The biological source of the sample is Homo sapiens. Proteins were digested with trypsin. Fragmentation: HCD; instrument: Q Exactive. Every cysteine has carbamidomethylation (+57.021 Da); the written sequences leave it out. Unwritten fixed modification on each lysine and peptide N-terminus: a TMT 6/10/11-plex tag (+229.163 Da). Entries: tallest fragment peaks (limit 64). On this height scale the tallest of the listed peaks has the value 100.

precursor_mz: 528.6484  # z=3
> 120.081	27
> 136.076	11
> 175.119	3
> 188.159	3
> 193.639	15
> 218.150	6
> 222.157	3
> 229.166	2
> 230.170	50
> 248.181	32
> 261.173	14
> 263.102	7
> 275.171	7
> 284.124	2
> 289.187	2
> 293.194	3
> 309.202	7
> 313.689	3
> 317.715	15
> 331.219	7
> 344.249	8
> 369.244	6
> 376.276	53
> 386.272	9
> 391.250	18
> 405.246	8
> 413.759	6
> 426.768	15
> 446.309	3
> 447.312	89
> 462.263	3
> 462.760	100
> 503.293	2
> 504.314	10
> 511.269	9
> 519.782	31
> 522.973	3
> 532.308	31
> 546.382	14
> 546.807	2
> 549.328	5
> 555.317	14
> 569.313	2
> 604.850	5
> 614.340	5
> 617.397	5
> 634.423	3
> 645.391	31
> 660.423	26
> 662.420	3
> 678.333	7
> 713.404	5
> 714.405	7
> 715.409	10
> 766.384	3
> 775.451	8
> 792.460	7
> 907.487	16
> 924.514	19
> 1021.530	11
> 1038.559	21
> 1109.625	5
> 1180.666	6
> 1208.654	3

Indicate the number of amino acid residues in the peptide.
The peptide has 9 residues.

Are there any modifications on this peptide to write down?
Nope.

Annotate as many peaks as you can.
- b5++, 462.76
- y2, 447.31
- y1, 376.28
- cleaved tag, 230.17
- b3-NH3, 645.39
- b6++, 519.78
- b2-NH3, 532.31
- immonium F, 120.08
- y4, 660.42
- b6, 1038.56
- b5, 924.51
- b5-NH3, 907.49
- b1++, 193.64
- y3, 546.38
- immonium Y, 136.08
- b6-NH3, 1021.53
- b1, 386.27
- b6-NH3++, 511.27
- y5, 775.45
- b4++, 405.25
- b4-NH3, 792.46
- int(FD), 263.10
- b2++, 275.17
- y8-H2O, 1180.67
- b3, 662.42
- a3, 634.42
- b8, 1208.65
- parent-NH3+++, 522.97
- b7++, 569.31

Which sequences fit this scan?
RYIFDNVAK
Reliability: 0.99